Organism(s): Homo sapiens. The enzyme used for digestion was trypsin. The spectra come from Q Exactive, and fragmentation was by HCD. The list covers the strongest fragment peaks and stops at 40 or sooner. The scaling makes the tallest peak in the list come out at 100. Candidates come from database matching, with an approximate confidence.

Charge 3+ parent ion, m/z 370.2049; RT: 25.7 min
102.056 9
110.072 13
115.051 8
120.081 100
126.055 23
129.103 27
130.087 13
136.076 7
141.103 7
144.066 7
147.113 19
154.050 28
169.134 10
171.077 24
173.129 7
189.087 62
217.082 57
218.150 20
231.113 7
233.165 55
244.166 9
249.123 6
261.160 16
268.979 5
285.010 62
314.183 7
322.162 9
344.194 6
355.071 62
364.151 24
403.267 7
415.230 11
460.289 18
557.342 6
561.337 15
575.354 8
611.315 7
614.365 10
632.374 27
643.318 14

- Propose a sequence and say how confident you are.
  SEFLATK[+114.0429]AK (99%)

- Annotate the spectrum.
  147.11  y1 +K
218.15  y2 +A
460.29  y3 +K[+114.0429]
561.34  y4 +T
632.37  y5 +A
217.08  b2 +SE
364.15  b3 +F
129.10  y1-H2O
130.09  y1-NH3
614.37  y5-H2O
189.09  a2
233.17  internal-FL-CO
261.16  internal-FL
314.18  internal-K[+114.0429]A
344.19  internal-TK[+114.0429]
415.23  internal-ATK[+114.0429]
102.06  E immonium
120.08  F immonium

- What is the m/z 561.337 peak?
  Ion: y4. m/z: 561.337. Corresponds to the last 4 residues (TKAK), charge 1+.

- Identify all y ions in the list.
  y1, y2, y3, y4 and y5.

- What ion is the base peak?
  That peak, m/z 120.081, is F immonium: the immonium ion of phenylalanine.